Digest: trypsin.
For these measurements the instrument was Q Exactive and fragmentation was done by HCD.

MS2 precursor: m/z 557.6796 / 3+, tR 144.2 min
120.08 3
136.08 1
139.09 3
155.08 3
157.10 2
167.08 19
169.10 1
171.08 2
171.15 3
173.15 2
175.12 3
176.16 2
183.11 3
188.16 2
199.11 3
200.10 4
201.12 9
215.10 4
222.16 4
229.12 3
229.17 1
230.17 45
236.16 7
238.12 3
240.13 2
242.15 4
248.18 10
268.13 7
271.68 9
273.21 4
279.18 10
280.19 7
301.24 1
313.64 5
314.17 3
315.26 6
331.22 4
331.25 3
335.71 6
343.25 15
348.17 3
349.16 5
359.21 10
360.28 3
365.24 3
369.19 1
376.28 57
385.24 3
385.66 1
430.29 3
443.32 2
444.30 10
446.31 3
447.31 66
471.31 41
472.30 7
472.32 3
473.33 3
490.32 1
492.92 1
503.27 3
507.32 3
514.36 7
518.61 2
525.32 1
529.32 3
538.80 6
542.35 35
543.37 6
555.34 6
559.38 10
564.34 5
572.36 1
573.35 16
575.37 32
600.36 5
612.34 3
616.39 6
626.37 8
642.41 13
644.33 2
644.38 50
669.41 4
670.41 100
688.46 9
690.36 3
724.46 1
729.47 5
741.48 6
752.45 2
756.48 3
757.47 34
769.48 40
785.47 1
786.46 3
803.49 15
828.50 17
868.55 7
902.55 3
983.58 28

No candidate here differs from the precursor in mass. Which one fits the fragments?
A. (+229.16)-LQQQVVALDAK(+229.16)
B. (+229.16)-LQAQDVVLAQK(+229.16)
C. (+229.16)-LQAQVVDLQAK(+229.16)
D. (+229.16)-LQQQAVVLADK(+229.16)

Option C, (+229.16)-LQAQVVDLQAK(+229.16).

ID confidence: secure
Annotation: 200.10 QA internal; 201.12 DL-CO internal; 215.10 VD internal; 229.12 DL internal; 230.17 intact tag; 242.15 LQ internal; 314.17 VVD internal; 315.26 a1; 343.25 b1; 376.28 y1; 430.29 y2-NH3; 443.32 a2; 447.31 y2; 471.31 b2; 514.36 a3; 525.32 b3-NH3; 542.35 b3; 575.37 y3; 642.41 a4; 670.41 b4; 688.46 y4; 741.48 a5; 752.45 b5-NH3; 769.48 b5; 785.47 y5-H2O; 786.46 y5-NH3; 803.49 y5; 868.55 b6; 902.55 y6; 983.58 b7